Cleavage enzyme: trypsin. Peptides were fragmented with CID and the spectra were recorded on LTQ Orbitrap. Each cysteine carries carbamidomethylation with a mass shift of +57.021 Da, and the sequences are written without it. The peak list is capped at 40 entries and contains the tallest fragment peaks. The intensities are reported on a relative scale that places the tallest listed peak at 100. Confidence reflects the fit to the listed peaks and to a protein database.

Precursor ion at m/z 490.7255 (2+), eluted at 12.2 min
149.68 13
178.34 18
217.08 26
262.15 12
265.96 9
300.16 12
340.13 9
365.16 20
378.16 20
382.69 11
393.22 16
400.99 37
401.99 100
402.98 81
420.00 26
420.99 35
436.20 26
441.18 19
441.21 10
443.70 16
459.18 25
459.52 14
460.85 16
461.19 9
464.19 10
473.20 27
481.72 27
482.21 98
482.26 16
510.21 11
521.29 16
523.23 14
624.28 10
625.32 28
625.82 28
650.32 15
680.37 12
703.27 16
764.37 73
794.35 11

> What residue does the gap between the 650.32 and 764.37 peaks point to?
The match is asparagine (N): gap 114.05, residue mass 114.04.

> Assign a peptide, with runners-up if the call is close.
{"SENEQFAR": "98%"}

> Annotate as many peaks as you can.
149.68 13 none
178.34 18 none
217.08 26 b2
262.15 12 none
265.96 9 none
300.16 12 none
340.13 9 none
365.16 20 none
378.16 20 none
382.69 11 y6^2
393.22 16 y3
400.99 37 none
401.99 100 none
402.98 81 none
420.00 26 none
420.99 35 none
436.20 26 none
441.18 19 none
441.21 10 none
443.70 16 none
459.18 25 none
459.52 14 none
460.85 16 none
461.19 9 none
464.19 10 none
473.20 27 none
481.72 27 p-18^2
482.21 98 p-17^2
482.26 16 none
510.21 11 none
521.29 16 y4
523.23 14 none
624.28 10 none
625.32 28 none
625.82 28 none
650.32 15 y5
680.37 12 none
703.27 16 none
764.37 73 y6
794.35 11 none

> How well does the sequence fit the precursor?
Calc. m/z 490.7252, error +0.5 ppm.

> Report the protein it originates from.
Pyruvate carboxylase (pycA, A0A0H3JRU9), residues 89 to 96.

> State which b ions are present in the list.
b2.